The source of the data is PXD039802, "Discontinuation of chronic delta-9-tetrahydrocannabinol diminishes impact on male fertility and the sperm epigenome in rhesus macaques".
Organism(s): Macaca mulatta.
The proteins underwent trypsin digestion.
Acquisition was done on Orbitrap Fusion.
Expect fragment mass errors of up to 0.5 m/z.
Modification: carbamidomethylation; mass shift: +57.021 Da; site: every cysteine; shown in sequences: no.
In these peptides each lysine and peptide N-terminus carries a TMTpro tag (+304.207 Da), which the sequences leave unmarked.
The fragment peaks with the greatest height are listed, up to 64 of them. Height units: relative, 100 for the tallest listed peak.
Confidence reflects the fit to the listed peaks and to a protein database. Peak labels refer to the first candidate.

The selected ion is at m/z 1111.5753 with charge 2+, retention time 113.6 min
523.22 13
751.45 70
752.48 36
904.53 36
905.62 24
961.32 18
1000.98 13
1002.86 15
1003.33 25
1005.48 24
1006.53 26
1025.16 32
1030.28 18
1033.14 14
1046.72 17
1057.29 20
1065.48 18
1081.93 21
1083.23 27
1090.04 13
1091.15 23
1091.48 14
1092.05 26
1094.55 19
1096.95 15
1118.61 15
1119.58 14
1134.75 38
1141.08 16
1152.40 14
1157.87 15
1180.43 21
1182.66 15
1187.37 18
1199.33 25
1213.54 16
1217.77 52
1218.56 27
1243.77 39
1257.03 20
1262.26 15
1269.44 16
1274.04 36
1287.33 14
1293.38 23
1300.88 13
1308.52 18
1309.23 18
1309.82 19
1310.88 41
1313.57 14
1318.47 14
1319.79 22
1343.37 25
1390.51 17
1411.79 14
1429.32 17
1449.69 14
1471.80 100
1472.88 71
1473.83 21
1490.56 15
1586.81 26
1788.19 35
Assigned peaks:
  523.22 b2
  751.45 b4
  752.48 b4+i
  904.53 y8
  905.62 y8+i
  1005.48 y9
  1118.61 b7
  1217.77 b8
  1471.80 y13
  1472.88 y13+i
  1586.81 y14
Assignment: MSLDYGFVTPLTSMSIR (0.90)
Chemical formula: C93[13C]7H161N21[15N]2O29S2
Calculated mass: 2221.1448 Da
Intensity explained: 30%
Cleavages seen: 6 of 16
Measured neutral mass: 2221.136 Da
Order taken from the database: M1-S2, Y5-F7, P10-R17